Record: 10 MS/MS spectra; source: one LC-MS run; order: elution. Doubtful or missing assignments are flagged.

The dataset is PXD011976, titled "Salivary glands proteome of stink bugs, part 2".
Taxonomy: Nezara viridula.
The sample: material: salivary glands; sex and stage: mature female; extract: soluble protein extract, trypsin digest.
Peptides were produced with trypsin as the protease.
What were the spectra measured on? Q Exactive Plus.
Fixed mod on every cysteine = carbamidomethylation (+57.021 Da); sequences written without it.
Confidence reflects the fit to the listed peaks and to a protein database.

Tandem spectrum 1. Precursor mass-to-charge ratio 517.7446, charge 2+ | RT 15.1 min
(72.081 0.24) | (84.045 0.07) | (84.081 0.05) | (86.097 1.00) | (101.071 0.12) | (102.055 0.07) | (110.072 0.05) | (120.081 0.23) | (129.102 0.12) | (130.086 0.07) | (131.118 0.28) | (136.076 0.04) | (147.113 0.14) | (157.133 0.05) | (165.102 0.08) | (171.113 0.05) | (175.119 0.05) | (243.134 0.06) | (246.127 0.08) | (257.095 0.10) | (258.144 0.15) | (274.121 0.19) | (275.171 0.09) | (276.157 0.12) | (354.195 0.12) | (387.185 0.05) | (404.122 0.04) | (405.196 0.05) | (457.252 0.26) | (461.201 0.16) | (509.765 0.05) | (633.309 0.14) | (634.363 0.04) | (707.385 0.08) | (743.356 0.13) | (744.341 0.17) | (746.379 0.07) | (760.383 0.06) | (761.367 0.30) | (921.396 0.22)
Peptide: LCQDLEEK
Confidence: confident, 98%
Intensity explained: 64%; Residues whose order the peaks leave open: D4-L5
Peak labels: 84.045 = immonium E-H2O | 84.081 = immonium K-NH3 | 86.097 = immonium L/I | 101.071 = immonium Q | 102.055 = immonium E | 129.102 = y1-H2O | 130.086 = y1-NH3 | 147.113 = y1 | 243.134 = internal LE | 246.127 = a2 | 258.144 = y2-H2O | 274.121 = b2 | 276.157 = y2 | 387.185 = y3-H2O | 404.122 = internal CQD | 405.196 = y3 | 461.201 = y7^2 | 633.309 = y5 | 743.356 = y6-H2O | 744.341 = y6-NH3 | 761.367 = y6 | 921.396 = y7

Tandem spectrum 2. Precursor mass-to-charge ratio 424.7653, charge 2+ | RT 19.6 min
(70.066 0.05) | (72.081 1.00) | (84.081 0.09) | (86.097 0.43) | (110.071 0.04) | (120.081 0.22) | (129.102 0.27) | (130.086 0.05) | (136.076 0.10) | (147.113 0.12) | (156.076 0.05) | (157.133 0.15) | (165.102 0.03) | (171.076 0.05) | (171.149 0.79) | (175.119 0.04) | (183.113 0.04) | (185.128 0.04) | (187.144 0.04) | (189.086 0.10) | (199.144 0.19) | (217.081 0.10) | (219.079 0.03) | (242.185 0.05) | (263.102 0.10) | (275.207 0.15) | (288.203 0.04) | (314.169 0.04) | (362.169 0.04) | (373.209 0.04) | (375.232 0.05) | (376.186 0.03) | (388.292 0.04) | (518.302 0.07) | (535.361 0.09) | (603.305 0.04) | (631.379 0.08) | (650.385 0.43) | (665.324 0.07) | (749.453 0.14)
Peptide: LAEFLKK
Confidence: fairly confident, 85%
Intensity explained: 31%; Residues whose order the peaks leave open: L1-A2
Peak labels: 84.081 = immonium K-NH3 | 86.097 = immonium L/I | 120.081 = immonium F | 129.102 = y1-H2O | 130.086 = y1-NH3 | 147.113 = y1 | 157.133 = a2 | 185.128 = b2 | 275.207 = y2 | 314.169 = b3 | 388.292 = y3 | 535.361 = y4

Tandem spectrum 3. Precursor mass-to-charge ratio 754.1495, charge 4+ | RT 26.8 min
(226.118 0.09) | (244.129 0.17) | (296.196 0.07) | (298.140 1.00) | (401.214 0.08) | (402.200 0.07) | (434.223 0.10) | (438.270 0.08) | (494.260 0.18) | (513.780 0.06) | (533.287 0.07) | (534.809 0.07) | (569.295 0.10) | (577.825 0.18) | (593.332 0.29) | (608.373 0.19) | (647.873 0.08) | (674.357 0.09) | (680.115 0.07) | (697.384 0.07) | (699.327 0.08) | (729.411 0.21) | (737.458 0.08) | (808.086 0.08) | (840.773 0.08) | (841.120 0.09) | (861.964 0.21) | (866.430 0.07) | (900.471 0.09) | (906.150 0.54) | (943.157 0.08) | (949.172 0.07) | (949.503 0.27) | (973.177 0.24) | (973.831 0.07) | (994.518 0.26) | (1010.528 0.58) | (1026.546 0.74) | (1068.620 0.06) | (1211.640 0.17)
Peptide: unidentified

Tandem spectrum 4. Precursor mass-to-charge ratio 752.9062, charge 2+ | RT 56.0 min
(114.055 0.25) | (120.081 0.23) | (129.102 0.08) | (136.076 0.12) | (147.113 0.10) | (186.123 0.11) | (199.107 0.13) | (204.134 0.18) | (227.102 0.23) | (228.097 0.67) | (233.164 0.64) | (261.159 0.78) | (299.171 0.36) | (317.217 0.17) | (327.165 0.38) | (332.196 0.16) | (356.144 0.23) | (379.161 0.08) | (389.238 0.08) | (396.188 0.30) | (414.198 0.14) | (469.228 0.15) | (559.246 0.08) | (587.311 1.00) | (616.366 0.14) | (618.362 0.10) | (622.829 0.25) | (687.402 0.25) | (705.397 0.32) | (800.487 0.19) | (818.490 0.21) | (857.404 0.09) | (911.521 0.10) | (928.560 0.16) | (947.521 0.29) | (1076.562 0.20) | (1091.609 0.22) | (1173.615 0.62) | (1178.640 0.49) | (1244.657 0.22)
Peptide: [Acetyl]-ANVSYQIANLLEK
Confidence: confident, 99%
Intensity explained: 38%; Residues whose order the peaks leave open: Y5-Q6, N9-L10, L11-E12
Peak labels: 114.055 = b1 | 129.102 = y1-H2O | 136.076 = immonium Y | 147.113 = y1 | 228.097 = b2 | 299.171 = a3 | 327.165 = b3 | 379.161 = internal SYQ | 389.238 = y3 | 396.188 = b4-H2O | 414.198 = b4 | 559.246 = b5-H2O | 616.366 = y5 | 687.402 = y6 | 800.487 = y7 | 911.521 = y8-NH3 | 1091.609 = y9 | 1178.640 = y10
Probably mixed in: LFAPEEISAMVLGK, 2+, precursor 752.91. Ions: 204.134 = y2 | 261.159 = b2 | 317.217 = y3 | 332.196 = b3 | 618.362 = y6 | 705.397 = y7 | 947.521 = y9 | 1076.562 = y10 | 1173.615 = y11 | 1244.657 = y12

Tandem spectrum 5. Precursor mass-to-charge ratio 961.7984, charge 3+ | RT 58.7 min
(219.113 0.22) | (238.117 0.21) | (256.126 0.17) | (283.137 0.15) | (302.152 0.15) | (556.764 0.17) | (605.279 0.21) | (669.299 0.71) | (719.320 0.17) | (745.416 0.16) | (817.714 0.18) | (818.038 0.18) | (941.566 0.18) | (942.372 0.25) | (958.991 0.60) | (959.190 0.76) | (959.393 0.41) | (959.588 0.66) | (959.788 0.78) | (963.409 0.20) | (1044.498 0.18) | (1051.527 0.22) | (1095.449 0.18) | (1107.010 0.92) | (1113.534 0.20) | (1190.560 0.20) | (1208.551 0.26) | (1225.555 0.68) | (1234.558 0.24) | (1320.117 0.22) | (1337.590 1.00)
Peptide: no peptide assigned

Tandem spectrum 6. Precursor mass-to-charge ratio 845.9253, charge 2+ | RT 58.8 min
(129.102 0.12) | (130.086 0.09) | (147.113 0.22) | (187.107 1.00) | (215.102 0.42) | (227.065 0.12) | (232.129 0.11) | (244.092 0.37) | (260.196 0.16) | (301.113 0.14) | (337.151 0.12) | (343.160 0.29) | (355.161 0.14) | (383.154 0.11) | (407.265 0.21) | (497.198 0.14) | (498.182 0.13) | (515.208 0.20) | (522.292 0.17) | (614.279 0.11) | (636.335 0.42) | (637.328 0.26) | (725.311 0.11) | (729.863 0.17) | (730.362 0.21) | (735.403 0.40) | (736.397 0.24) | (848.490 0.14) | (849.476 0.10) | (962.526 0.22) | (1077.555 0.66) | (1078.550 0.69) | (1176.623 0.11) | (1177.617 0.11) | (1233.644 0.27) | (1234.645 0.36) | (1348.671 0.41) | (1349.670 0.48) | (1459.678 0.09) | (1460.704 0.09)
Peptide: not identified
Some peaks fit a peptide that may have been co-isolated: DVQDGVDNLVNDFLK, 2+, precursor 845.92. Ions: 147.113 = y1 | 215.102 = b2 | 260.196 = y2 | 343.160 = b3 | 407.265 = y3 | 515.208 = b5 | 522.292 = y4 | 614.279 = b6 | 636.335 = y5 | 735.403 = y6 | 848.490 = y7 | 962.526 = y8 | 1077.555 = y9 | 1176.623 = y10 | 1233.644 = y11 | 1348.671 = y12

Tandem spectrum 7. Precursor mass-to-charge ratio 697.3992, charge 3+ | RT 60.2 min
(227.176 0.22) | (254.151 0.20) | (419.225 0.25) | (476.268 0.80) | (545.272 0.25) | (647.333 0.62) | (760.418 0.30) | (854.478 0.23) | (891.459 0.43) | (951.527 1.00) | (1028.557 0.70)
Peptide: LLPAFQTPTGIPYGLINFK
Confidence: tentative, 60%
Peak labels: 227.176 = b2 | 419.225 = y7-NH3^2 | 476.268 = y8^2 | 545.272 = internal PAFQT | 854.478 = y7 | 951.527 = y8

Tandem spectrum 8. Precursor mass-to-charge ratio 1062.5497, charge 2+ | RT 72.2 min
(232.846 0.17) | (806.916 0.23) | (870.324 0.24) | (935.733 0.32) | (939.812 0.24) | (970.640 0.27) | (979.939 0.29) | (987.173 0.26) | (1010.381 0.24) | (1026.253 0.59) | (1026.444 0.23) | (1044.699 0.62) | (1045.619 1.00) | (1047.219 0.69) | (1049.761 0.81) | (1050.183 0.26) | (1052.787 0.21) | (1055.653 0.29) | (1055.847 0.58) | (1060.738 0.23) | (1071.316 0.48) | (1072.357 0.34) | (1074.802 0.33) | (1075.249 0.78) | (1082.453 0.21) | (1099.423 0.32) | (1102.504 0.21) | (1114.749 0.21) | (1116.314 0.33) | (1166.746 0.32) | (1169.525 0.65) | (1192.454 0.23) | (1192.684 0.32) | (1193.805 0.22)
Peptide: no reliable match

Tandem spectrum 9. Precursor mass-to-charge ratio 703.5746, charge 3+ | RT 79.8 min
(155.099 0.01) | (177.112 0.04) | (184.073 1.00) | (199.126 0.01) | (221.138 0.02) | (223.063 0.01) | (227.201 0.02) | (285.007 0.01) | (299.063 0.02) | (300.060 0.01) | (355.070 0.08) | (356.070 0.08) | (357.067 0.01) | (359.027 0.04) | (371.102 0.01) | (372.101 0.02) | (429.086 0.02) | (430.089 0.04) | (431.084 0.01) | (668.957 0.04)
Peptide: unidentified

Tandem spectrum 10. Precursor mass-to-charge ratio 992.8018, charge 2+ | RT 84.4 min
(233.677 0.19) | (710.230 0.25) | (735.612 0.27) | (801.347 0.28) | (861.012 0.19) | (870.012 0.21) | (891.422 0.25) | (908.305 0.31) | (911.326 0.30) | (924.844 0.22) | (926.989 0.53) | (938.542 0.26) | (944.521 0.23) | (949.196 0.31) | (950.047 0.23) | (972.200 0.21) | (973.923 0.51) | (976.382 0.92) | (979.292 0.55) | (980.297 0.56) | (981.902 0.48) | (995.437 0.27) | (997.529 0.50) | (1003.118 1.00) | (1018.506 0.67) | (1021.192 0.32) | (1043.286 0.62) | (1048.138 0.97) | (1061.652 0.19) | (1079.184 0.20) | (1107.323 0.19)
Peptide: no reliable match